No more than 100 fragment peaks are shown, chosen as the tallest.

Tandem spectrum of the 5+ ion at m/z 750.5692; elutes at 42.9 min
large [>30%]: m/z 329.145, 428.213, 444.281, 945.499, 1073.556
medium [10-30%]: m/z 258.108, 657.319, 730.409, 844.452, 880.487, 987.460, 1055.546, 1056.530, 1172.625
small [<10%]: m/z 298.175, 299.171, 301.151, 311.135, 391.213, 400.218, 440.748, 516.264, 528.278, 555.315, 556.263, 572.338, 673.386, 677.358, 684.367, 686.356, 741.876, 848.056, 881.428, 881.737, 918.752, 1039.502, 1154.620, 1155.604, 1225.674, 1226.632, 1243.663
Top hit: SIRTPEPVVQTGPEFHPSTSTEQPDTREPSSQAR
Confidence: 60%
Next best: another sequence or form - 40%
Measured neutral mass: 3747.810 Da
Ion assignments:
- y9++, 516.26
- y18++, 987.46
- b6, 684.37
- b7++, 391.21
- b8, 880.49
- b8++, 440.75

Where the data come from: The sample comes from Mus musculus. Experimental condition: material: nuclear extract; extract: GFP-trap immunoprecipitate. The protein sample was treated with trypsin for digestion. Note that the data were acquired on Q Exactive HF-X with HCD fragmentation.